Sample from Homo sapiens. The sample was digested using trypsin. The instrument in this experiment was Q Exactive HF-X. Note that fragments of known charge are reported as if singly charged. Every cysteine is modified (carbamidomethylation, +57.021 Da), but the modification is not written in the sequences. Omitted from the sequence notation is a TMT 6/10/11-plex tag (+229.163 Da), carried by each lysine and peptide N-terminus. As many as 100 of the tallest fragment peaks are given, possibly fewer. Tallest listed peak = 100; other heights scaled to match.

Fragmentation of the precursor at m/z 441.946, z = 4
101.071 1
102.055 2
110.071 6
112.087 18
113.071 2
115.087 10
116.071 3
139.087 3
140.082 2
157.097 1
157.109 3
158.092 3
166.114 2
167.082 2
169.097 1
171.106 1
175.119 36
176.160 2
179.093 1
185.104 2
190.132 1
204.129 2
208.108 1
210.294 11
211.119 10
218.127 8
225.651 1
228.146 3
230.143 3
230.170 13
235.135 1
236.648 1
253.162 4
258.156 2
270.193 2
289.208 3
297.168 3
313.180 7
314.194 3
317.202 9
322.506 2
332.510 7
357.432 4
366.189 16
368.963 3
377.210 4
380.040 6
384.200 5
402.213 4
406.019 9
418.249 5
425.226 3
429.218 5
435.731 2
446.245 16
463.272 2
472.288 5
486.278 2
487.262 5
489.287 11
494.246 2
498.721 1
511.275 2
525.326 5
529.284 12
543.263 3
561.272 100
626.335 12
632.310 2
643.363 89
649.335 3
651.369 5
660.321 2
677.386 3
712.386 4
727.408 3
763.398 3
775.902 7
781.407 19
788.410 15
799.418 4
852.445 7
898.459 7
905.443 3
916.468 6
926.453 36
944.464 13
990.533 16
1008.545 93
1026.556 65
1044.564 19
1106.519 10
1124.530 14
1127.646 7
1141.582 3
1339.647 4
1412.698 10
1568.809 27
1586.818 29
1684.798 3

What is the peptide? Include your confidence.
1. SEDARS[Phospho]S[Phospho]PSQRR - 0.99

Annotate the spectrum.
175.119  y1
166.114  y2(2+)
230.143  y3(2+)
643.363  y5
317.202  b1
446.245  b2
561.272  b3
632.310  b4
788.410  b5
157.109  y1-H2O
158.092  y1-NH3
314.194  y2-NH3
529.284  y4-NH3
626.335  y5-NH3
313.180  y5-H2O(2+)
712.386  y6-H3PO4
1106.519  y9-H3PO4
543.263  b3-H2O
429.218  b6-H3PO4(2+)
289.208  a1
418.249  a2
101.071  imm(Q)
102.055  imm(E)
112.087  imm(R-NH3)
230.170  tag ion

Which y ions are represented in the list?
y1, y2, y3 and y5.